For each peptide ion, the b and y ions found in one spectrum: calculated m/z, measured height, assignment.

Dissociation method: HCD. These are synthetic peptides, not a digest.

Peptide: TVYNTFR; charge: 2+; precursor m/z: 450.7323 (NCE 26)
1. 201.123 ... 25 [b2]
2. 322.187 ... 2 [y2]
3. 350.674 ... 2 [y5(2+)]
4. 423.235 ... 5 [y3]
5. 537.278 ... 14 [y4]
6. 700.341 ... 100 [y5]
7. 799.410 ... 3 [y6]

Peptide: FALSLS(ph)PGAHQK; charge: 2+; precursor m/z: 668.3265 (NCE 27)
1. 147.113 ... 11 [y1]
2. 219.113 ... 87 [b2]
3. 275.171 ... 12 [y2]
4. 332.197 ... 23 [b3]
5. 412.230 ... 19 [y3]
6. 419.229 ... 22 [b4]
7. 459.216 ... 3 [y8(2+)]
8. 483.267 ... 4 [y4]
9. 502.732 ... 16 [y9(2+)]
10. 532.313 ... 3 [b5]
11. 540.289 ... 9 [y5]
12. 559.274 ... 41 [y10(2+)]
13. 594.792 ... 11 [y11(2+)]
14. 637.342 ... 100 [y6]
15. 804.340 ... 39 [y7]
16. 917.424 ... 21 [y8]
17. 1004.456 ... 53 [y9]
18. 1061.482 ... 6 [b10]
19. 1117.540 ... 18 [y10]
20. 1189.540 ... 5 [b11]

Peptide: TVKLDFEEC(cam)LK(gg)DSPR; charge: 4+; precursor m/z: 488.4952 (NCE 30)
1. 175.119 ... 9 [y1]
2. 201.123 ... 24 [b2]
3. 272.172 ... 24 [y2]
4. 279.168 ... 4 [b5(2+)]
5. 329.218 ... 6 [b3]
6. 352.703 ... 1 [b6(2+)]
7. 358.688 ... 18 [y5(2+)]
8. 359.204 ... 53 [y3]
9. 415.230 ... 14 [y6(2+)]
10. 417.224 ... 3 [b7(2+)]
11. 442.302 ... 3 [b4]
12. 474.231 ... 100 [y4]
13. 481.745 ... 2 [b8(2+)]
14. 495.245 ... 14 [y7(2+)]
15. 557.329 ... 18 [b5]
16. 559.767 ... 8 [y8(2+)]
17. 561.760 ... 1 [b9(2+)]
18. 584.286 ... 10 [y13(3+)]
19. 617.309 ... 5 [y14(3+)]
20. 618.302 ... 13 [b10(2+)]
21. 697.822 ... 3 [y10(2+)]
22. 704.398 ... 11 [b6]
23. 716.369 ... 43 [y5]
24. 755.336 ... 5 [y11(2+)]
25. 811.878 ... 3 [y12(2+)]
26. 829.453 ... 17 [y6]
27. 833.440 ... 5 [b7]
28. 962.483 ... 3 [b8]
29. 989.483 ... 6 [y7]
30. 1118.526 ... 2 [y8]
31. 1122.514 ... 2 [b9]

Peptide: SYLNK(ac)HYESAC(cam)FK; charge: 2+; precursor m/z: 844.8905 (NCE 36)
1. 147.113 ... 62 [y1]
2. 251.103 ... 100 [b2]
3. 294.181 ... 78 [y2]
4. 364.187 ... 10 [b3]
5. 454.212 ... 63 [y3]
6. 525.249 ... 10 [y4]
7. 606.279 ... 11 [y9(2+)]
8. 612.281 ... 45 [y5]
9. 648.335 ... 10 [b5]
10. 741.324 ... 39 [y6]
11. 785.394 ... 14 [b6]
12. 904.387 ... 86 [y7]
13. 948.457 ... 11 [b7]
14. 1041.446 ... 59 [y8]

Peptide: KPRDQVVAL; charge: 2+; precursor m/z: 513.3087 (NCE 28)
1. 132.102 ... 14 [y1]
2. 203.139 ... 34 [y2]
3. 302.207 ... 5 [y3]
4. 313.174 ... 3 [b5(2+)]
5. 362.709 ... 37 [b6(2+)]
6. 412.243 ... 100 [b7(2+)]
7. 447.761 ... 80 [b8(2+)]
8. 497.283 ... 5 [b4]
9. 625.342 ... 3 [b5]
10. 724.410 ... 34 [b6]
11. 823.478 ... 44 [b7]
12. 894.516 ... 15 [b8]
13. 897.515 ... 12 [y8]

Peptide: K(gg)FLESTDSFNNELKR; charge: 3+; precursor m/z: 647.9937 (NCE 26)
1. 175.119 ... 10 [y1]
2. 303.214 ... 5 [y2]
3. 330.195 ... 3 [y5(2+)]
4. 387.217 ... 9 [y6(2+)]
5. 390.214 ... 28 [b2]
6. 416.298 ... 8 [y3]
7. 460.751 ... 9 [y7(2+)]
8. 468.227 ... 3 [b7(2+)]
9. 503.298 ... 23 [b3]
10. 504.267 ... 29 [y8(2+)]
11. 511.743 ... 4 [b8(2+)]
12. 545.341 ... 7 [y4]
13. 561.781 ... 7 [y9(2+)]
14. 612.304 ... 11 [y10(2+)]
15. 632.340 ... 11 [b4]
16. 655.820 ... 37 [y11(2+)]
17. 659.383 ... 12 [y5]
18. 699.320 ... 2 [b11(2+)]
19. 719.372 ... 4 [b5]
20. 720.342 ... 48 [y12(2+)]
21. 763.842 ... 2 [b12(2+)]
22. 773.426 ... 19 [y6]
23. 776.884 ... 100 [y13(2+)]
24. 820.420 ... 2 [b6]
25. 850.418 ... 27 [y14(2+)]
26. 920.495 ... 5 [y7]
27. 935.447 ... 7 [b7]
28. 1007.527 ... 6 [y8]
29. 1022.479 ... 6 [b8]
30. 1122.554 ... 3 [y9]
31. 1169.547 ... 2 [b9]
32. 1223.601 ... 1 [y10]
33. 1310.634 ... 2 [y11]

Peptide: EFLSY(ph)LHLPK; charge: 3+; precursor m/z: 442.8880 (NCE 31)
1. 147.113 ... 27 [y1]
2. 244.166 ... 100 [y2]
3. 277.118 ... 4 [b2]
4. 357.250 ... 27 [y3]
5. 425.715 ... 25 [y6(2+)]
6. 469.231 ... 97 [y7(2+)]
7. 494.309 ... 19 [y4]
8. 525.773 ... 29 [y8(2+)]
9. 607.393 ... 19 [y5]
10. 850.422 ... 18 [y6]
11. 937.454 ... 32 [y7]

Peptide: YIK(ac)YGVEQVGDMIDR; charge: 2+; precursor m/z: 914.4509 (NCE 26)
1. 175.119 ... 9 [y1]
2. 277.155 ... 11 [b2]
3. 290.146 ... 8 [y2]
4. 403.230 ... 5 [y3]
5. 447.260 ... 94 [b3]
6. 534.270 ... 15 [y4]
7. 610.324 ... 12 [b4]
8. 649.297 ... 6 [y5]
9. 667.345 ... 6 [b5]
10. 691.324 ... 2 [y12(2+)]
11. 706.319 ... 51 [y6]
12. 766.413 ... 10 [b6]
13. 776.377 ... 49 [y13(2+)]
14. 805.387 ... 23 [y7]
15. 832.919 ... 3 [y14(2+)]
16. 895.456 ... 5 [b7]
17. 933.446 ... 26 [y8]
18. 1023.515 ... 5 [b8]
19. 1062.488 ... 55 [y9]
20. 1122.583 ... 6 [b9]
21. 1161.557 ... 18 [y10]
22. 1218.578 ... 100 [y11]
23. 1381.642 ... 95 [y12]
24. 1551.747 ... 21 [y13]

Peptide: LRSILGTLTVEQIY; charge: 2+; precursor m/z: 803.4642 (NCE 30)
1. 182.081 ... 42 [y1]
2. 270.192 ... 6 [b2]
3. 295.165 ... 53 [y2]
4. 357.224 ... 7 [b3]
5. 423.224 ... 8 [y3]
6. 427.777 ... 5 [b8(2+)]
7. 470.309 ... 29 [b4]
8. 478.300 ... 34 [b9(2+)]
9. 527.835 ... 15 [b10(2+)]
10. 583.393 ... 43 [b5]
11. 592.356 ... 29 [b11(2+)]
12. 640.414 ... 12 [b6]
13. 656.385 ... 13 [b12(2+)]
14. 712.927 ... 24 [b13(2+)]
15. 741.462 ... 37 [b7]
16. 854.546 ... 62 [b8]
17. 955.594 ... 73 [b9]
18. 1054.662 ... 81 [b10]
19. 1183.704 ... 93 [b11]
20. 1311.763 ... 100 [b12]

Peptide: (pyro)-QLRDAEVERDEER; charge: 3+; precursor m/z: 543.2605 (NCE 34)
1. 175.119 ... 69 [y1]
2. 225.123 ... 11 [b2]
3. 304.162 ... 99 [y2]
4. 348.669 ... 3 [b6(2+)]
5. 352.670 ... 41 [y5(2+)]
6. 381.224 ... 10 [b3]
7. 417.191 ... 9 [y6(2+)]
8. 433.204 ... 36 [y3]
9. 466.725 ... 88 [y7(2+)]
10. 496.251 ... 44 [b4]
11. 531.247 ... 25 [y8(2+)]
12. 540.775 ... 19 [b9(2+)]
13. 548.231 ... 34 [y4]
14. 566.765 ... 86 [y9(2+)]
15. 567.289 ... 62 [b5]
16. 598.289 ... 62 [b10(2+)]
17. 624.279 ... 68 [y10(2+)]
18. 662.810 ... 87 [b11(2+)]
19. 696.331 ... 100 [b6]
20. 727.331 ... 55 [b12(2+)]
21. 795.400 ... 22 [b7]
22. 924.442 ... 15 [b8]

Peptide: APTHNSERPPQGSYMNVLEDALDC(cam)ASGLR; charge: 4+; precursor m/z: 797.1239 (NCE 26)
1. 175.119 ... 12 [y1]
2. 288.203 ... 2 [y2]
3. 332.166 ... 3 [y6(2+)]
4. 345.224 ... 15 [y3]
5. 389.679 ... 1 [y7(2+)]
6. 407.204 ... 1 [b4]
7. 432.257 ... 15 [y4]
8. 446.221 ... 4 [y8(2+)]
9. 447.215 ... 2 [b8(2+)]
10. 503.294 ... 11 [y5]
11. 521.247 ... 1 [b5]
12. 589.934 ... 11 [b16(3+)]
13. 603.775 ... 2 [y11(2+)]
14. 608.279 ... 4 [b6]
15. 622.957 ... 16 [b17(3+)]
16. 660.317 ... 2 [y12(2+)]
17. 660.651 ... 8 [b18(3+)]
18. 663.324 ... 23 [y6]
19. 680.324 ... 3 [b13(2+)]
20. 703.665 ... 5 [b19(3+)]
21. 737.321 ... 2 [b7]
22. 742.008 ... 8 [b20(3+)]
23. 761.855 ... 13 [b14(2+)]
24. 765.687 ... 4 [b21(3+)]
25. 778.351 ... 62 [y7]
26. 827.376 ... 17 [b15(2+)]
27. 884.397 ... 76 [b16(2+)]
28. 891.435 ... 37 [y8]
29. 893.422 ... 8 [b8]
30. 933.931 ... 100 [b17(2+)]
31. 962.472 ... 9 [y9]
32. 990.475 ... 23 [b9]
33. 1054.995 ... 7 [b19(2+)]
34. 1077.499 ... 20 [y10]
35. 1112.508 ... 9 [b20(2+)]
36. 1148.027 ... 17 [b21(2+)]
37. 1204.569 ... 2 [b22(2+)]
38. 1206.542 ... 16 [y11]
39. 1262.082 ... 2 [b23(2+)]
40. 1319.626 ... 4 [y12]